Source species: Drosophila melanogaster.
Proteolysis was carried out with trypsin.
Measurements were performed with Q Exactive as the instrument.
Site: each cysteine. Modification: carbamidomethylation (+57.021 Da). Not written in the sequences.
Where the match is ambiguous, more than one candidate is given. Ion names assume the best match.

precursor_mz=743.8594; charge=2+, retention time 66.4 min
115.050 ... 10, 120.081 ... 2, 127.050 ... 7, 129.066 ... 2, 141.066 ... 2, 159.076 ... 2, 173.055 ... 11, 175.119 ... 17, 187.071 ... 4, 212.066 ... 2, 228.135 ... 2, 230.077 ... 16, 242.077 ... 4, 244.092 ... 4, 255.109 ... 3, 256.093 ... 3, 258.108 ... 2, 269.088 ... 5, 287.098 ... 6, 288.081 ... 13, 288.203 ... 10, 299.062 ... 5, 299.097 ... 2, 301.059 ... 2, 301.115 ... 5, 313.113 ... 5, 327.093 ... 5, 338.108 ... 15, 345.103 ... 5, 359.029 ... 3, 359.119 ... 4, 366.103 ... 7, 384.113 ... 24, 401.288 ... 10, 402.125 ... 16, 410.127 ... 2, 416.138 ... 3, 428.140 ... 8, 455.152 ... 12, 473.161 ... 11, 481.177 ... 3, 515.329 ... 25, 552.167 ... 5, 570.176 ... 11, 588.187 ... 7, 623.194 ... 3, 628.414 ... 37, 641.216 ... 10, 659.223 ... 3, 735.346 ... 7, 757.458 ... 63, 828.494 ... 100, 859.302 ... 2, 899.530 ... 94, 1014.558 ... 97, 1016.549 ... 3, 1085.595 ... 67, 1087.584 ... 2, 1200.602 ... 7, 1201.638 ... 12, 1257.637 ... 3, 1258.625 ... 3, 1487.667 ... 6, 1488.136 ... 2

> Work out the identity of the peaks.
| m/z | ion |
|---|---|
| 175.119 | y1 |
| 288.203 | y2 |
| 401.288 | y3 |
| 515.329 | y4 |
| 628.414 | y5 |
| 757.458 | y6 |
| 828.494 | y7 |
| 899.530 | y8 |
| 1014.558 | y9 |
| 1085.595 | y10 |
| 1257.637 | y12 |
| 115.050 | b2 |
| 230.077 | b3 |
| 287.098 | b4 |
| 402.125 | b5 |
| 473.161 | b6 |
| 588.187 | b7 |
| 659.223 | b8 |
| 859.302 | b10 |
| 212.066 | b3-H2O |
| 269.088 | b4-H2O |
| 384.113 | b5-H2O |
| 455.152 | b6-H2O |
| 570.176 | b7-H2O |
| 641.216 | b8-H2O |
| 735.346 | prec-NH3++ |
| 159.076 | int DA-CO |
| 173.055 | int GD |
| 187.071 | int DA |
| 228.135 | int LN |
| 244.092 | int GDA |
| 258.108 | int ADA |
| 288.081 | int DGD |
| 345.103 | int GDGD |
| 359.119 | int DGDA |

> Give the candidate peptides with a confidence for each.
GGDGDADAAELNLLR [99%]